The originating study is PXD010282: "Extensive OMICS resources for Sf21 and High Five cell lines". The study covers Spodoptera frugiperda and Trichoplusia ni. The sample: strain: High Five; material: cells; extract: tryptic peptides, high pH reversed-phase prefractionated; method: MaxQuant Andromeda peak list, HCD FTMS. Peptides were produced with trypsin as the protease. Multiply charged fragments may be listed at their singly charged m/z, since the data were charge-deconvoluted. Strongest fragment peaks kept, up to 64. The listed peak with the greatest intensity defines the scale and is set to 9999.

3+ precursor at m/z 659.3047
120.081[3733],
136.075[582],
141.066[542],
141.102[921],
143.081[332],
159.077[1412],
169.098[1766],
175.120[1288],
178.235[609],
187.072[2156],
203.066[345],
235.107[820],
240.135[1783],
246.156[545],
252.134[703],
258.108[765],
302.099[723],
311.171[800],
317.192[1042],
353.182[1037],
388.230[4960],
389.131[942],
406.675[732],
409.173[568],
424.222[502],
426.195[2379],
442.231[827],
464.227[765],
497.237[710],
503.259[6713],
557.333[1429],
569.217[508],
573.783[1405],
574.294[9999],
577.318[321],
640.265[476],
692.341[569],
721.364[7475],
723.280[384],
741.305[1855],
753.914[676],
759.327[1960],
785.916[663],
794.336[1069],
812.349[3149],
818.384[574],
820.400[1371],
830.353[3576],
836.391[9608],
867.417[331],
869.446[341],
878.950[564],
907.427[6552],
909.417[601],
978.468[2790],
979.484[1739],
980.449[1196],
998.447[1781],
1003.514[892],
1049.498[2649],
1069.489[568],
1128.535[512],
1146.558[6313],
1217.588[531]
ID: ADDSPTATAPAAADFADAAAR
Estimated confidence: confident
Close rivals: nothing close
Elemental formula: C82H126N24O33; Precursor mass error: +0.2 ppm; Explained intensity: 83%; From protein: Striatin-3 (LOC113497250, A0A7E5VW16); Residues whose order the peaks leave open: A1-D2, P5-T8
Identified fragments:
175.12 → y1
246.16 → y2
317.19 → y3
388.23 → y4
503.26 → y5
252.13 → y5²⁺
574.29 → y6
721.36 → y7
836.39 → y8
907.43 → y9
978.47 → y10
1049.50 → y11
1146.56 → y12
573.78 → y12²⁺
1217.59 → y13
187.07 → b2
302.10 → b3
389.13 → b4
759.33 → b8
830.35 → b9
998.45 → b11
1069.49 → b12
818.38 → y8-H2O
1128.54 → y12-H2O
569.22 → b6-H2O
640.27 → b7-H2O
741.31 → b8-H2O
812.35 → b9-H2O
980.45 → b11-H2O
159.08 → a2
141.10 → AP-CO internal
143.08 → AA internal
169.10 → AP internal
203.07 → DS internal
240.14 → APA internal
258.11 → AAD internal
311.17 → APAA internal
442.23 → PTATA internal
120.08 → imm. F